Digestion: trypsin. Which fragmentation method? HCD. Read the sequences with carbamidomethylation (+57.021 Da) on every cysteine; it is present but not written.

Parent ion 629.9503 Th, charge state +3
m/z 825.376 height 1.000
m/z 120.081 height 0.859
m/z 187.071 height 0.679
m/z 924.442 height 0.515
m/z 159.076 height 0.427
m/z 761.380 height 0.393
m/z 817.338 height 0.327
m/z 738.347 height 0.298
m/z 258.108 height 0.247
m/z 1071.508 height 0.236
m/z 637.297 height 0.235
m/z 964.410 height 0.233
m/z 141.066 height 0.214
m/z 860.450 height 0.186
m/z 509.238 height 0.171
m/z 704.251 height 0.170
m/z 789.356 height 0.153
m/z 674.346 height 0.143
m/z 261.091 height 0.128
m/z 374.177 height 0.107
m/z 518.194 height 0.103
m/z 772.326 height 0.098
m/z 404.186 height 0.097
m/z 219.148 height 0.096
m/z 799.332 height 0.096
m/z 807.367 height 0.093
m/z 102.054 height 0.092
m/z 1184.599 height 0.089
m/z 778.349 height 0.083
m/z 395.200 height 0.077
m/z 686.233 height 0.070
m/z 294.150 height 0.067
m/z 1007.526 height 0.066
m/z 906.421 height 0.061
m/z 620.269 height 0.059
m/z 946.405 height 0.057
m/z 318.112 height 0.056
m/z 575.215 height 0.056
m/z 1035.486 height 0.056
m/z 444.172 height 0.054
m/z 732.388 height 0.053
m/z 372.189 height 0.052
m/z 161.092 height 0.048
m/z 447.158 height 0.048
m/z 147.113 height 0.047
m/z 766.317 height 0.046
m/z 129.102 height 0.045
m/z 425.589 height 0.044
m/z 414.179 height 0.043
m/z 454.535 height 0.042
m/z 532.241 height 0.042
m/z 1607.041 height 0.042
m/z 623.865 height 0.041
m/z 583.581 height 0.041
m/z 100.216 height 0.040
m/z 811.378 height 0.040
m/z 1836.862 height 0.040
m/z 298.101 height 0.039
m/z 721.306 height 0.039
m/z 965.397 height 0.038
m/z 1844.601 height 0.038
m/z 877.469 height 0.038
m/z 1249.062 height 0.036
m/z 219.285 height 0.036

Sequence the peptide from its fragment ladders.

The precursor, m/z 629.9503 with charge state 3+, has neutral mass 1886.829 Da.

y series, C-terminal end first, starting from the mass of water plus a proton (19.018):
y1 147.113: +128.095 = K
y2 294.150: +147.037 = M(+15.99)
y3 395.200: +101.050 = T
y4 509.238: +114.038 = N
y5 637.297: +128.059 = Q
y6 738.347: +101.050 = T
y7 825.376: +87.029 = S
y8 924.442: +99.066 = V
y9 1071.508: +147.066 = F
y10 1184.599: +113.091 = L/I
The whole peptide (MH+) lies 703.24 above the last y ion, matching residues not identified by this step

The b series goes from the N-terminus, and its starting value is a proton (1.007):
b? 187.071: +186.064 = tentatively W, or A + D, or E + G, order unknown
b? 258.108: +71.037 = A
b? 444.172: +186.064 = tentatively W, or A + D, or E + G, order unknown
b? 575.215: +131.043 = M
b? 704.251: +129.036 = E
b? 817.338: +113.087 = L/I
b? 964.410: +147.072 = F

These steps get as far as [186.064 Da]A[186.064 Da]MELFVSTQNTM(+15.99)K, leaving the gaps open. L stands for leucine or isoleucine, which have the same mass.

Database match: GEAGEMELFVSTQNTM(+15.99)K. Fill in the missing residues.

The gap of 186.064 is GE, calculated 186.064.
The gap of 186.064 is GE, calculated 186.064.
Calculated mass 1886.839 Da; observed 1886.829 Da.

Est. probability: 99%
Labelled peaks: E immonium 102.054, F immonium 120.081, y1-H2O 129.102, y1 147.113, a2 159.076, b2 187.071, b3 258.108, EM internal 261.091, y2 294.150, GEM internal 318.112, MEL internal 374.177, y3 395.200, y7-H2O++ 404.186, b5 444.172, y4 509.238, b6 575.215, y5-NH3 620.269, y5 637.297, y6-CH4SO 674.346, b7 704.251, y6 738.347, y7-CH4SO 761.380, y13-H2O++ 778.349, b8-H2O 799.332, y7-H2O 807.367, b8 817.338, y7 825.376, y8-CH4SO 860.450, y8 924.442, b9-H2O 946.405, b9 964.410, y9 1071.508, y10 1184.599